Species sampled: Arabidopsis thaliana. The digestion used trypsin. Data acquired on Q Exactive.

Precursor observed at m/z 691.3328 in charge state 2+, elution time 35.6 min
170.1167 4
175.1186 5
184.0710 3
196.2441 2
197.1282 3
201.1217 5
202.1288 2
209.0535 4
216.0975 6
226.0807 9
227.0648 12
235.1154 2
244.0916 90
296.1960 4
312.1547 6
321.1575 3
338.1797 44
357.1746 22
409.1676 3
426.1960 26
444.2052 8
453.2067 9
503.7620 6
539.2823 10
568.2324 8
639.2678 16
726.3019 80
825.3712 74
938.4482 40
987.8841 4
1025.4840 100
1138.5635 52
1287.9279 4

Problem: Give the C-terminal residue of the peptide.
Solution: The residue is arginine (R).

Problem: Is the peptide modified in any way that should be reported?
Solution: No, nothing to report.

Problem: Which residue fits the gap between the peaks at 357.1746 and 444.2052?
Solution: Difference 87.0306, in line with serine (S) (residue mass 87.0320).

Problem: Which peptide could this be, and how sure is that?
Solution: DQLSLVSADDYR (99%)

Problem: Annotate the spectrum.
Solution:
175.1186  y1
201.1217  int(LS)
216.0975  a2
226.0807  b2-H2O
227.0648  b2-NH3
244.0916  b2
321.1575  y2-NH3
338.1797  y2
357.1746  b3
426.1960  b4-H2O
444.2052  b4
453.2067  y3
539.2823  b5-H2O
568.2324  y4
639.2678  y5
726.3019  y6
825.3712  y7
938.4482  y8
1025.4840  y9
1138.5635  y10

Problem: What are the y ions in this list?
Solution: y1, y2, y3, y4, y5, y6, y7, y8, y9 and y10.

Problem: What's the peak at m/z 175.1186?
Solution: The peak at m/z 175.1186 comes from y1, that is, the last residue (R), charge 1+.

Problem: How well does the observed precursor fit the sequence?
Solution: Compared with the calculated m/z (691.3333), the error amounts to -0.8 ppm.

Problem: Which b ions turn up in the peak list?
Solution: b2, b3 and b4.